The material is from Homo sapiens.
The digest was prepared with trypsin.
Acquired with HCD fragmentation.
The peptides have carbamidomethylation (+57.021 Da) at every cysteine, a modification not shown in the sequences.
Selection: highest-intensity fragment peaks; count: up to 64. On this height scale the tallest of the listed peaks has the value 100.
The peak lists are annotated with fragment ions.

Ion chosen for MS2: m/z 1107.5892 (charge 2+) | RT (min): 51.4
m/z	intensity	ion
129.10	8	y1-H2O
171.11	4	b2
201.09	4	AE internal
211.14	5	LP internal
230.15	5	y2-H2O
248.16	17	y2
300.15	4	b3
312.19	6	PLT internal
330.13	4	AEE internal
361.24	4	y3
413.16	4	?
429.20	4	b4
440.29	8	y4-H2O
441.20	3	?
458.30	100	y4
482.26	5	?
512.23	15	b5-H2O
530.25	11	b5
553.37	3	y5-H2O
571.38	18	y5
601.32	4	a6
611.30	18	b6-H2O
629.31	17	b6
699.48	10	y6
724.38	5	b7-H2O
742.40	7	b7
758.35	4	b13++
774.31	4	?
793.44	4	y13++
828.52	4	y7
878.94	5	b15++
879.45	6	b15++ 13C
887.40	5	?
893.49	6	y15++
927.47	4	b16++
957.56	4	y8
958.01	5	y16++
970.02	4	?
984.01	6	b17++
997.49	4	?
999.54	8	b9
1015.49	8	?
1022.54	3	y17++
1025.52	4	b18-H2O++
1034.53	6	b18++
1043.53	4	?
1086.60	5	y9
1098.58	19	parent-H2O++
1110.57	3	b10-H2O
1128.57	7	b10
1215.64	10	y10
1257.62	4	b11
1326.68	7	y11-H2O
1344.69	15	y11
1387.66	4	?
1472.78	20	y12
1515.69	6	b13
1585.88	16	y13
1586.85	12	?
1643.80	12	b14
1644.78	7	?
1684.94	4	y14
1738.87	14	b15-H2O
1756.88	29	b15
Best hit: VAEETVIKEEEEEKLPLTK (99%)
Precursor mass error: -1.8 ppm
Bonds covered: 17 of 18
Measured neutral mass: 2213.164 Da
Order not shown by the fragments: V1-A2